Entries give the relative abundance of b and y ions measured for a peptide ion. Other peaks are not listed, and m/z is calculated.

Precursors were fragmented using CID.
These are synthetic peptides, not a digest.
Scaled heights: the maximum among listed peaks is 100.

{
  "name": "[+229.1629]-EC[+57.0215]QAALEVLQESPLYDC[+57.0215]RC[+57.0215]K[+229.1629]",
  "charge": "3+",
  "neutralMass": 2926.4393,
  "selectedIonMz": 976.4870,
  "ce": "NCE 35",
  "mz_values": [359.213, 376.276, 426.723, 536.306, 565.768, 647.302, 670.836, 714.352, 718.339, 789.376, 852.438, 899.445, 902.460, 948.979, 1013.500, 1031.503, 1070.042, 1105.561, 1130.528, 1141.080, 1196.577, 1243.612, 1276.593, 1285.124, 1340.665, 1371.714, 1427.697, 1500.757],
  "intensity_values": [22, 44, 78, 22, 11, 33, 44, 78, 33, 78, 56, 33, 44, 100, 22, 78, 33, 22, 67, 11, 22, 56, 33, 22, 78, 11, 22, 11],
  "ann": ["b1", "y1", "y4(2+)", "y2", "y6(2+)", "b3", "y8(2+)", "y9(2+)", "b4", "b5", "y4", "y12(2+)", "b6", "y13(2+)", "y14(2+)", "b7", "y15(2+)", "y16(2+)", "y6", "y17(2+)", "b18(2+)", "y7", "b19(2+)", "y19(2+)", "y8", "b10", "y9", "b11"]
}

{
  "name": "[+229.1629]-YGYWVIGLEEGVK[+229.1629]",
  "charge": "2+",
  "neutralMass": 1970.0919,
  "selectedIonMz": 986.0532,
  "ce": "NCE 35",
  "mz_values": [376.276, 393.234, 450.255, 452.271, 475.344, 480.782, 532.366, 613.318, 661.408, 679.898, 789.940, 790.451, 799.398, 898.466, 903.535, 960.556, 1011.550, 1068.572, 1073.640, 1172.709, 1181.656, 1310.698, 1358.788, 1439.741, 1496.762, 1521.851, 1578.873, 1595.831],
  "intensity_values": [66, 12, 13, 1, 10, 2, 70, 39, 34, 3, 2, 27, 63, 89, 18, 100, 56, 19, 76, 36, 28, 26, 31, 28, 10, 5, 22, 40],
  "ann": ["y1", "b1", "b2", "y6(2+)", "y2", "y7(2+)", "y3", "b3", "y4", "y10(2+)", "y12(2+)", "y5", "b4", "b5", "y6", "y7", "b6", "b7", "y8", "y9", "b8", "b9", "y10", "b10", "b11", "y11", "y12", "b12"]
}

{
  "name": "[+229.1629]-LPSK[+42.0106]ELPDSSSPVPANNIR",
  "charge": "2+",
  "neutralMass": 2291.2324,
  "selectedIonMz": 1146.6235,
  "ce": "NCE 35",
  "mz_values": [343.254, 402.246, 484.270, 516.289, 527.339, 587.326, 684.379, 697.445, 783.447, 798.405, 826.487, 880.500, 939.571, 967.532, 975.500, 1036.624, 1054.564, 1141.596, 1151.651, 1238.683, 1256.623, 1325.715, 1353.676, 1412.747, 1466.760, 1509.800, 1595.802, 1608.868, 1765.908, 1776.958, 1852.940, 1891.001, 1949.993],
  "intensity_values": [14, 2, 7, 4, 3, 2, 65, 13, 2, 9, 60, 26, 67, 21, 23, 4, 12, 5, 21, 8, 5, 8, 100, 13, 32, 1, 13, 31, 4, 3, 2, 1, 69],
  "ann": ["b1", "y3", "y9(2+)", "y4", "b3", "y5", "y6", "b4", "y7", "y15(2+)", "b5", "y8", "b6", "y9", "y18(2+)", "b7", "y10", "y11", "b8", "b9", "y12", "b10", "y13", "b11", "y14", "b12", "y15", "b13", "y16", "b15", "y17", "b16", "y18"]
}

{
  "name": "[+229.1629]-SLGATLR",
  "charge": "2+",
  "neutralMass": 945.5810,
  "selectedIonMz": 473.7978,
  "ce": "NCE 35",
  "mz_values": [175.119, 230.648, 288.203, 315.700, 317.202, 389.251, 430.286, 460.288, 487.308, 517.309, 558.345, 630.393, 659.393, 772.477],
  "intensity_values": [46, 40, 8, 6, 18, 3, 21, 6, 15, 23, 41, 25, 100, 53],
  "ann": ["y1", "y4(2+)", "y2", "y6(2+)", "b1", "y3", "b2", "y4", "b3", "y5", "b4", "y6", "b5", "b6"]
}

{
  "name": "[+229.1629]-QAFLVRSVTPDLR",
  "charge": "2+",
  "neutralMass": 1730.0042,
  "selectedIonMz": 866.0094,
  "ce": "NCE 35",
  "mz_values": [288.203, 358.229, 429.266, 500.283, 576.334, 616.372, 689.418, 722.411, 778.954, 787.431, 788.487, 944.588, 1130.688, 1231.736, 1443.816, 1556.900],
  "intensity_values": [47, 2, 1, 2, 1, 1, 2, 9, 2, 11, 12, 2, 1, 3, 100, 4],
  "ann": ["y2", "b1", "b2", "y4", "b3", "b9(2+)", "b4", "b11(2+)", "b12(2+)", "y7", "b5", "b6", "b8", "b9", "b11", "b12"]
}

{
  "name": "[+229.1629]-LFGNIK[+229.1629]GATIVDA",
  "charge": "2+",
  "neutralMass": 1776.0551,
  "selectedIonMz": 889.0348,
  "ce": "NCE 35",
  "mz_values": [343.254, 490.323, 547.344, 566.368, 594.879, 615.866, 630.397, 644.377, 646.341, 661.387, 680.921, 717.911, 737.463, 774.471, 786.997, 844.511, 1003.599, 1116.683, 1131.729, 1230.725, 1259.788, 1287.747, 1360.835, 1434.815],
  "intensity_values": [3, 4, 2, 6, 3, 4, 11, 3, 1, 3, 28, 5, 39, 8, 45, 100, 4, 2, 2, 2, 1, 3, 1, 3],
  "ann": ["b1", "b2", "b3", "b6(2+)", "b7(2+)", "y10(2+)", "b8(2+)", "y11(2+)", "y7", "b4", "b9(2+)", "y12(2+)", "b10(2+)", "b5", "b11(2+)", "b12(2+)", "y8", "y9", "b6", "y10", "b8", "y11", "b9", "y12"]
}

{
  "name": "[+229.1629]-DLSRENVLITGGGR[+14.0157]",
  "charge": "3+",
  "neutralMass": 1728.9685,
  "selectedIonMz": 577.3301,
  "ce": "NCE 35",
  "mz_values": [189.135, 231.127, 287.669, 303.178, 344.211, 345.197, 351.211, 360.199, 415.732, 450.767, 458.281, 461.247, 472.754, 515.288, 522.288, 545.313, 574.331, 593.339, 635.372, 636.855, 685.896, 687.415, 693.397, 701.414, 714.406, 742.917, 771.428, 786.483, 830.457, 900.526, 944.500, 1029.569, 1043.568, 1156.652],
  "intensity_values": [5, 1, 1, 3, 2, 28, 19, 20, 8, 2, 15, 60, 19, 7, 41, 13, 2, 1, 44, 17, 17, 47, 100, 2, 14, 24, 51, 51, 1, 9, 2, 7, 2, 2],
  "ann": ["y1", "y5(2+)", "y6(2+)", "y3", "y7(2+)", "b1", "b4(2+)", "y4", "b5(2+)", "y9(2+)", "b2", "y5", "b6(2+)", "y10(2+)", "b7(2+)", "b3", "y6", "y11(2+)", "b9(2+)", "y12(2+)", "b10(2+)", "y7", "y13(2+)", "b4", "b11(2+)", "b12(2+)", "b13(2+)", "y8", "b5", "y9", "b6", "y10", "b7", "b8"]
}

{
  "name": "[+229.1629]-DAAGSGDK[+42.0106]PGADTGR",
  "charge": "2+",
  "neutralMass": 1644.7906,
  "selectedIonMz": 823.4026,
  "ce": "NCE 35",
  "mz_values": [333.188, 345.197, 416.234, 487.271, 544.293, 576.274, 631.325, 651.308, 657.312, 673.326, 688.346, 707.836, 803.373, 843.432, 958.459, 973.479, 1015.480, 1102.512, 1127.553, 1159.534, 1198.590, 1230.571, 1301.608, 1313.617],
  "intensity_values": [41, 11, 9, 7, 4, 13, 3, 1, 1, 33, 3, 4, 87, 100, 2, 27, 6, 3, 1, 11, 2, 12, 20, 21],
  "ann": ["y3", "b1", "b2", "b3", "b4", "y6", "b5", "y14(2+)", "b12(2+)", "y7", "b6", "b13(2+)", "b7", "y8", "y9", "b8", "y10", "y11", "b10", "y12", "b11", "y13", "y14", "b12"]
}

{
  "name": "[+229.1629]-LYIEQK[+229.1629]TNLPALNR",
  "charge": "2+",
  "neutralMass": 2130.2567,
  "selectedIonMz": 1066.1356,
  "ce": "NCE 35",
  "mz_values": [343.254, 402.246, 473.283, 506.318, 570.336, 619.402, 628.388, 667.908, 683.420, 692.417, 724.929, 748.444, 756.938, 781.471, 797.463, 813.480, 829.998, 865.516, 876.503, 895.012, 898.510, 922.058, 979.080, 1233.761, 1255.768, 1334.808, 1383.827, 1448.851, 1512.870, 1561.935, 1625.954, 1658.988, 1730.025, 1789.017, 1843.109, 1957.152],
  "intensity_values": [18, 4, 5, 44, 90, 24, 4, 1, 31, 49, 11, 51, 6, 33, 19, 11, 4, 27, 19, 46, 36, 14, 23, 28, 27, 15, 45, 46, 41, 100, 23, 2, 8, 31, 10, 30],
  "ann": ["b1", "y3", "y4", "b2", "y5", "b3", "y9(2+)", "b7(2+)", "y6", "y10(2+)", "b8(2+)", "b4", "y11(2+)", "b9(2+)", "y7", "y12(2+)", "b10(2+)", "b11(2+)", "b5", "y13(2+)", "y8", "b12(2+)", "b13(2+)", "b6", "y9", "b7", "y10", "b8", "y11", "b9", "y12", "b10", "b11", "y13", "b12", "b13"]
}

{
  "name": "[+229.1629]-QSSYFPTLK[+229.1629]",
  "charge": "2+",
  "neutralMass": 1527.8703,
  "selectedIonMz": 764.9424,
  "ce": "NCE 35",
  "mz_values": [358.229, 376.276, 417.768, 445.261, 489.360, 532.293, 590.407, 687.460, 695.356, 834.529, 842.425, 939.477, 997.592, 1040.525, 1084.624, 1153.609, 1171.656],
  "intensity_values": [19, 25, 4, 11, 12, 20, 6, 100, 42, 40, 66, 2, 19, 10, 16, 13, 33],
  "ann": ["b1", "y1", "y5(2+)", "b2", "y2", "b3", "y3", "y4", "b4", "y5", "b5", "b6", "y6", "b7", "y7", "b8", "y8"]
}

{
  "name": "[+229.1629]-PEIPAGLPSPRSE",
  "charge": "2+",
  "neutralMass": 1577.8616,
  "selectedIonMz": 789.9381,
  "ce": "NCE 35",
  "mz_values": [327.223, 393.211, 421.722, 456.266, 457.241, 488.246, 505.767, 562.309, 569.350, 575.278, 626.830, 666.402, 672.331, 672.896, 716.411, 737.440, 794.461, 842.437, 907.545, 913.474, 1004.598, 1010.527, 1091.630, 1123.611, 1188.683, 1252.653, 1344.784, 1431.816],
  "intensity_values": [1, 2, 3, 67, 14, 6, 4, 4, 44, 10, 7, 19, 33, 39, 92, 19, 12, 9, 29, 7, 11, 100, 10, 30, 3, 4, 2, 1],
  "ann": ["b1", "y7(2+)", "y8(2+)", "b2", "y9(2+)", "y4", "y10(2+)", "y11(2+)", "b3", "y5", "y12(2+)", "b4", "y6", "b11(2+)", "b12(2+)", "b5", "b6", "y8", "b7", "y9", "b8", "y10", "b9", "y11", "b10", "y12", "b11", "b12"]
}